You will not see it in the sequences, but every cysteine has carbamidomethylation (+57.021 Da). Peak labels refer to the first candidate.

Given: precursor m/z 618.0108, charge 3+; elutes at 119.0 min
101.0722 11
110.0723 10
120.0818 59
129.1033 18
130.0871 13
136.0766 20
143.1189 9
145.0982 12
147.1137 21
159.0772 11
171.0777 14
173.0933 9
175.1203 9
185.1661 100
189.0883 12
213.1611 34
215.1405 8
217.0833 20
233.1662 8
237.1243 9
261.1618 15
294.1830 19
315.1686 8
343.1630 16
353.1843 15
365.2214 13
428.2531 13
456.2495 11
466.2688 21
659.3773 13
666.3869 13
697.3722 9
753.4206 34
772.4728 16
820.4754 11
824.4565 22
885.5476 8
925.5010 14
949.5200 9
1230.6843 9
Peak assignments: 120.0818 (F immonium); 129.1033 (y1-H2O); 130.0871 (y1-NH3); 145.0982 (internal-TA-CO); 147.1137 (y1); 159.0772 (internal-TG); 173.0933 (internal-TA); 185.1661 (a2); 213.1611 (b2); 215.1405 (internal-LT); 294.1830 (y2); 343.1630 (internal-N(+0.98)GLG); 365.2214 (y3); 466.2688 (y4); 666.3869 (y6); 753.4206 (y7); 824.4565 (y8); 925.5010 (y9)
Plausible peptides:
* LVN(+0.98)GLGLTGTTASSLTAFK (prob. 0.85)
* another sequence or form (prob. 0.15)
PTMs: deamidation on N3 | Elemental formula: C82H138N20O28 | Backbone bonds with an ion: 9 of 18 | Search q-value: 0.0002 | Protein match: ATP synthase subunit d, mitochondrial (ATP7, Q59PV8) | Neutral mass: 1851.011 Da

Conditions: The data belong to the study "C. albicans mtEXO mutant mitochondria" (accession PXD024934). Material from Candida albicans was analysed. Conditions of this sample: material: isolated mitochondria; extract: FASP trypsin digest. The proteins were cleaved with trypsin. Spectra were recorded on LTQ Orbitrap Elite using HCD fragmentation.